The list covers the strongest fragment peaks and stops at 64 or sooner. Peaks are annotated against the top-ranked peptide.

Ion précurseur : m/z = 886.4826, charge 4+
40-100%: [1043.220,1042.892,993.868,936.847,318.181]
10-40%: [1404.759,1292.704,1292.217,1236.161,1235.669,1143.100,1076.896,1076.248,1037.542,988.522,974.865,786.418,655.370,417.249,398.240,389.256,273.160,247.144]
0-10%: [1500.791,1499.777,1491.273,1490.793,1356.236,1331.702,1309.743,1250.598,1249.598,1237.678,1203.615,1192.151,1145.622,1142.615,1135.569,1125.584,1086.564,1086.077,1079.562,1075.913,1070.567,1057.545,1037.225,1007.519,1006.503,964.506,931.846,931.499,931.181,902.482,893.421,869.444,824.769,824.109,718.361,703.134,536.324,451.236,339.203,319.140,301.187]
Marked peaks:
y11: 1309.743
y11(2+): 655.370
y13(2+) +FD: 786.418
y19(2+): 1086.077
y20(2+) +I: 1142.615
y21(2+) +V: 1192.151
y22(2+) +S: 1235.669
y22(3+): 824.109
y23(2+) +L: 1292.217
y24(2+) +Q: 1356.236
y25(2+) +P: 1404.759
y25(3+): 936.847
y26(3+) +N: 974.865
y27(3+) +G: 993.868
y28(3+) +F: 1042.892
y29(3+) +V: 1075.913
b3 +GIF: 318.181
b4 +V: 417.249
b27(2+): 1490.793
y3-18: 301.187
y5-18(2+): 273.160
y11-17: 1292.704
b7-17: 718.361
a4: 389.256
FV internal: 247.144
FGN internal: 319.140
PQL internal: 339.203
FVFG internal: 451.236
y28(3+) 13C: 1043.220
y29(3+) 13C: 1076.248
y22(2+) 13C: 1236.161
Best candidate: GIFVFGNPQLSVIALGSRDFDIYRLSNLMTAK [90%]
PTMs: none
Elemental formula: C162H256N42O45S
Monoisotopic mass: 3541.8755 Da
Intensity explained: 71%
From protein: Sphingosine-1-phosphate lyase 1 (SGPL1, O95470)
Residues the ladder does not order: G1-F3, A14-D19, F20-D21, I22-N27, L28-K32

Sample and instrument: Biological source: Homo sapiens. Recorded for this sample: strain: U2OS; treatment: hydroxyurea; time: 2 h; extract: His10-SUMO-2 conjugate purification (denaturing). Enzymatic digestion was performed using trypsin. Fragmented using HCD.